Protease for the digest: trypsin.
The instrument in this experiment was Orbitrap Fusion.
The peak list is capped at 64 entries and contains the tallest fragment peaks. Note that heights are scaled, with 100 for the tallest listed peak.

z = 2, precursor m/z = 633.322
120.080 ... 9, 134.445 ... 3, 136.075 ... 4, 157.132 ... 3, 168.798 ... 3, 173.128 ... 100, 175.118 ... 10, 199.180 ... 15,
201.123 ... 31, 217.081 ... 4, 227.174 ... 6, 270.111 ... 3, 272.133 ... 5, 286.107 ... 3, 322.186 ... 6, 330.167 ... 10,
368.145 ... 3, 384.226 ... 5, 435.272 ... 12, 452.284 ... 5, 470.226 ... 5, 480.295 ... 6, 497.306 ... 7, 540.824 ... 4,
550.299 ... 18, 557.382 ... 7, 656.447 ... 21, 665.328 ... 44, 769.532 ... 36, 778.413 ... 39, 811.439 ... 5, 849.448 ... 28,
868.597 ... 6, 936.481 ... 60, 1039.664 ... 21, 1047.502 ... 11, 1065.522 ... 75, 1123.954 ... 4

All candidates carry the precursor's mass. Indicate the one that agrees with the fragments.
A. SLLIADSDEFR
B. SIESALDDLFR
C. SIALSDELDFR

SIESALDDLFR (B). Series b and y, matched ions: 4 for A, 11 for B and 5 for C.

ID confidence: 99%
What each peak is:
m/z 120.08: immonium F
m/z 173.13: a2
m/z 175.12: y1
m/z 201.12: b2
m/z 217.08: int ES
m/z 322.19: y2
m/z 330.17: b3
m/z 435.27: y3
m/z 470.23: b5-18
m/z 550.30: y4
m/z 665.33: y5
m/z 778.41: y6
m/z 849.45: y7
m/z 936.48: y8
m/z 1065.52: y9
Probable second peptide in the scan: LLGNVIVVVLAR, charge 2, m/z 633.42; its peaks: b2 227.17, b5 497.31, y5 557.38, y6 656.45, y7 769.53, y8 868.60, y10 1039.66